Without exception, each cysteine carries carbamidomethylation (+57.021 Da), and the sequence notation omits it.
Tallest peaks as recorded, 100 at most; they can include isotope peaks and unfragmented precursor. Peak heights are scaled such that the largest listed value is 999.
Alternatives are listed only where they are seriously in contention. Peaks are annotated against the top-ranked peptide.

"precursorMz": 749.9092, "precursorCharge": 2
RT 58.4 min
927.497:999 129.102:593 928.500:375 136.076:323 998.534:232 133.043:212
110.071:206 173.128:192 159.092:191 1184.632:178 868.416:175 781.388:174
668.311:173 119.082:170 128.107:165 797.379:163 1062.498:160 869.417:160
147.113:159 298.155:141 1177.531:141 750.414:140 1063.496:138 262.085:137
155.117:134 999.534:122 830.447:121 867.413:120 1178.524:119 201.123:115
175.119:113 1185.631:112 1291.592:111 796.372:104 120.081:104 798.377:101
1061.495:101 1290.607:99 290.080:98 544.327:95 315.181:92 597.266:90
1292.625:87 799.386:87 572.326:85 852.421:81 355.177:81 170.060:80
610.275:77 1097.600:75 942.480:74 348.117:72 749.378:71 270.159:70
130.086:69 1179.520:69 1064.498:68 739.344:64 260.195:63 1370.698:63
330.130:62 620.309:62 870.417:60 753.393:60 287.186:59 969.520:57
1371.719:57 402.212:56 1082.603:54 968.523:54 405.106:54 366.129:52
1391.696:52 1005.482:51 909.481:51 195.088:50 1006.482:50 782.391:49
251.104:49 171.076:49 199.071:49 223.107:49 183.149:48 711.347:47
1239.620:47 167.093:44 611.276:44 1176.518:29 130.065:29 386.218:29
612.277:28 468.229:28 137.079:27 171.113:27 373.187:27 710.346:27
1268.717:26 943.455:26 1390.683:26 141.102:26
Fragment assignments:
129.102	y1-H2O
130.086	y1-NH3
133.043	C(cam) immonium
147.113	y1
159.092	W immonium
260.195	y2
287.186	a2
298.155	b2-NH3
315.181	b2
355.177	int(WSV-H2O)
373.187	int(WSV)
402.212	b3
468.229	int(PPLC)
544.327	a5
572.326	b5
597.266	int(PPLCE)
620.309	y5
668.311	int(PPLCEA)
830.447	y7
909.481	y8-H2O
927.497	y8
928.500	y8 13C
998.534	y9
999.534	y9 13C
1097.600	y10
1184.632	y11
1185.631	y11 13C
1239.620	b11
1370.698	y12
Proposed peptides:
#1 KWSVAPPLCEAIK	very high, 99%
Modifications: only the fixed ones
Formula: C69H111N17O18S
Monoisotopic mass: 1497.8014 Da
Error: +1.7 ppm
Bonds covered: 9 of 12
From protein: Sushi, von Willebrand factor type A, EGF and pentraxin domain-containing protein 1 (DPMN_082738, A0A9D3Y9T2)
Location: 2067-2079
Protein's organism: Dreissena polymorpha
Observed mass: 1497.804 Da

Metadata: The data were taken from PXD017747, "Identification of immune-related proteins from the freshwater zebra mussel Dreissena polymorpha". The analysed material came from Dreissena polymorpha. Proteolysis was carried out with trypsin. Instrument of acquisition: Q Exactive HF.